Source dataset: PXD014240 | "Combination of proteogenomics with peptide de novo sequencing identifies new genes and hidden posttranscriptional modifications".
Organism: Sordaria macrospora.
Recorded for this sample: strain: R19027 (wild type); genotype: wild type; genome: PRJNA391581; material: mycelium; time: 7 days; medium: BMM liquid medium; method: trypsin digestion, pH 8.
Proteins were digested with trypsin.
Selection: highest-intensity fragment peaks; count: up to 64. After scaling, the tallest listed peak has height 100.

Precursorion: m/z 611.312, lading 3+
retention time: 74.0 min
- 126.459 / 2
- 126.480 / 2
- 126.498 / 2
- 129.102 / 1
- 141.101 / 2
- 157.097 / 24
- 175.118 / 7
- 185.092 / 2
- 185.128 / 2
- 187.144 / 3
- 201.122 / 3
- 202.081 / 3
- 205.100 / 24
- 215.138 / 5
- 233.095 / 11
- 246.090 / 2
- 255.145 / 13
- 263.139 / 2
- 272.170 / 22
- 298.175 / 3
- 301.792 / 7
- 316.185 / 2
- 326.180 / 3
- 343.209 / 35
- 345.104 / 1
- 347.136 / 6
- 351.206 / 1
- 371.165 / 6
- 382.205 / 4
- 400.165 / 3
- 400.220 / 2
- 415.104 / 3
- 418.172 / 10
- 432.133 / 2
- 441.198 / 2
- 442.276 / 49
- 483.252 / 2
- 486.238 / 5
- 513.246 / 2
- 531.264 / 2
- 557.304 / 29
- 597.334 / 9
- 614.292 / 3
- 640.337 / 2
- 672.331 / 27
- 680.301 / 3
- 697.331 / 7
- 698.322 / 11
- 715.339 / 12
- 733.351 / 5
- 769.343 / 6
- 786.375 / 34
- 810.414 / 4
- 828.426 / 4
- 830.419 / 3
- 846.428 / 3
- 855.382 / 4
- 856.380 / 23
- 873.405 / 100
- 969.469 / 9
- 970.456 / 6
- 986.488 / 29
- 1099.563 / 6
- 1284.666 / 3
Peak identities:
175.118 → y1 +R
272.170 → y2 +P
343.209 → y3 +A
442.276 → y4 +V
557.304 → y5 +D
672.331 → y6 +D
786.375 → y7 +N
873.405 → y8 +S
986.488 → y9 +L
1099.563 → y10 +L
233.095 → b2 +TM
347.136 → b3 +N
418.172 → b4 +A
531.264 → b5 +L
733.351 → b7 +TT
846.428 → b8 +L
255.145 → y2-NH3
326.180 → y3-NH3
769.343 → y7-NH3
855.382 → y8-H2O
856.380 → y8-NH3
969.469 → y9-NH3
400.165 → b4-H2O
513.246 → b5-H2O
614.292 → b6-H2O
715.339 → b7-H2O
828.426 → b8-H2O
205.100 → a2
185.128 → internal-AL
187.144 → internal-LT-CO
201.122 → internal-LS
202.081 → internal-SN
215.138 → internal-LT
246.090 → internal-MN
298.175 → internal-LTT-H2O
316.185 → internal-LTT
345.104 → internal-NDD
400.220 → internal-NALT
432.133 → internal-SNDD
Peptide candidates:
  TMNALTTLLSNDDVAPR 99%
Chemical formula: C76H130N22O28S; Calculated mass: 1830.9146 Da; Backbone bonds with an ion: 14 of 16; Protein: ABC transporter domain-containing protein (SMACR_09589, A0A8S8ZD37); Protein positions: 232-248; Neutral mass: 1830.914 Da